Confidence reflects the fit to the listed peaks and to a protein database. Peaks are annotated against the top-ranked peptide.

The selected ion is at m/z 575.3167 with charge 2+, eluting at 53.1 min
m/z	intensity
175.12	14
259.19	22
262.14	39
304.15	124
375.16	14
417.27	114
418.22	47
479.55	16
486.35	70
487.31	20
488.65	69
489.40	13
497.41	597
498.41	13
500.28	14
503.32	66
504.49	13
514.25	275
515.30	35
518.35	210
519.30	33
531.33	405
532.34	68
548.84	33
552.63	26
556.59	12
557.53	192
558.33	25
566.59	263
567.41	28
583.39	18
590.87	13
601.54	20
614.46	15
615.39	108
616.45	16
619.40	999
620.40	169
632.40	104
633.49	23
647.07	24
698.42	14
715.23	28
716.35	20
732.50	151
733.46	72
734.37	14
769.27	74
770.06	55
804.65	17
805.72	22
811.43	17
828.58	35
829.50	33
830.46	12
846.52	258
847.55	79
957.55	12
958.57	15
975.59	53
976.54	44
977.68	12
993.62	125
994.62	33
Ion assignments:
* 417.27 = y3
* 518.35 = y4
* 619.40 = y5
* 732.50 = y6
* 993.62 = y8
* 497.41 = y8^2
* 418.22 = b4
* 531.33 = b5
* 632.40 = b6
* 733.46 = b7
* 514.25 = b5-NH3
* 615.39 = b6-NH3
* 503.32 = a5
* 304.15 = y2 or b3
* 846.52 = y7 or b8
* 566.59 = p-H2O^2
* 515.30 = b5-NH3 13C
* 519.30 = y4 13C
* 532.34 = b5 13C
* 616.45 = b6-NH3 13C
* 620.40 = y5 13C
* 633.49 = b6 13C
* 734.37 = b7 13C
* 994.62 = y8 13C
Likeliest peptide: GVFNITTLER (99%)
Mods: none
Monoisotopic mass: 1148.6190 Da
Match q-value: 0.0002
Precursor neutral mass: 1148.619 Da

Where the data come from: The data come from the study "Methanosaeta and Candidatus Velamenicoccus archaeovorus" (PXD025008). Recorded for this sample: run type: fraction series; organism: Methanosaeta and Candidatus Velamenicoccus archaeovorus (enrichment culture); material: cells; medium: methanogenic medium with limonene as carbon source; extract: 10 000 S pellet (10kS cells); fraction: gel slice 01. The peptides result from digestion with trypsin. Mass spectrometer: LTQ Orbitrap Velos. Fragmentation method: CID. Fragment m/z values are accurate only to about 0.5.